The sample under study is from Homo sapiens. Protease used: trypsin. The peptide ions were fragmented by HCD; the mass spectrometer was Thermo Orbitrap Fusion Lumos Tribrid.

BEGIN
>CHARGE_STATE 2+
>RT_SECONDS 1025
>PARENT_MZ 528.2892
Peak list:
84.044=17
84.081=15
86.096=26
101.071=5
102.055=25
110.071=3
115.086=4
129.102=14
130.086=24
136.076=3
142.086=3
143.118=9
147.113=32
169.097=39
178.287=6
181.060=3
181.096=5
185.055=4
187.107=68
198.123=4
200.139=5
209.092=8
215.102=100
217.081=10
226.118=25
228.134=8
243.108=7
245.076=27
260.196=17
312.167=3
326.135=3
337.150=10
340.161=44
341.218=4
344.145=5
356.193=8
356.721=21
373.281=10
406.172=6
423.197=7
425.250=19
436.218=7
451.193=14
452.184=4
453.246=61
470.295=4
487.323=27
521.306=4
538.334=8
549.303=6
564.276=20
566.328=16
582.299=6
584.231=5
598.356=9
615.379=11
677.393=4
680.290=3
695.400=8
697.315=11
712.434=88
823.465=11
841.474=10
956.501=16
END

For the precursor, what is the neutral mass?
A neutral mass of 1054.564 Da follows from (m/z − 1.00728) × 2.

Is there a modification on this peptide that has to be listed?
No, none.

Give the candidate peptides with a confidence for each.
VDEPQNLIK (0.99)

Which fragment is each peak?
| m/z | ion |
|---|---|
| 84.04 | Imm-E-H2O |
| 84.08 | Imm-K-NH3 |
| 86.10 | Imm-L/I |
| 101.07 | Imm-Q |
| 102.06 | Imm-E |
| 129.10 | y1-H2O |
| 130.09 | y1-NH3 |
| 147.11 | y1 |
| 187.11 | a2 |
| 198.12 | int(PQ-CO) |
| 200.14 | int(NL-CO) |
| 215.10 | b2 |
| 217.08 | int(DE-CO) |
| 226.12 | int(PQ) |
| 228.13 | int(NL) |
| 243.11 | int(QN) |
| 245.08 | int(DE) |
| 260.20 | y2 |
| 326.14 | b3-H2O |
| 340.16 | int(PQN) |
| 341.22 | int(NLI) |
| 344.15 | b3 |
| 356.19 | int(QNL) |
| 356.72 | y6++ |
| 373.28 | y3 |
| 453.25 | int(PQNL) |
| 470.30 | y4-NH3 |
| 487.32 | y4 |
| 566.33 | int(PQNLI) |
| 598.36 | y5-NH3 |
| 615.38 | y5 |
| 695.40 | y6-NH3 |
| 712.43 | y6 |
| 823.47 | y7-H2O |
| 841.47 | y7 |
| 956.50 | y8 |

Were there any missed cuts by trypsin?
No missed cleavages.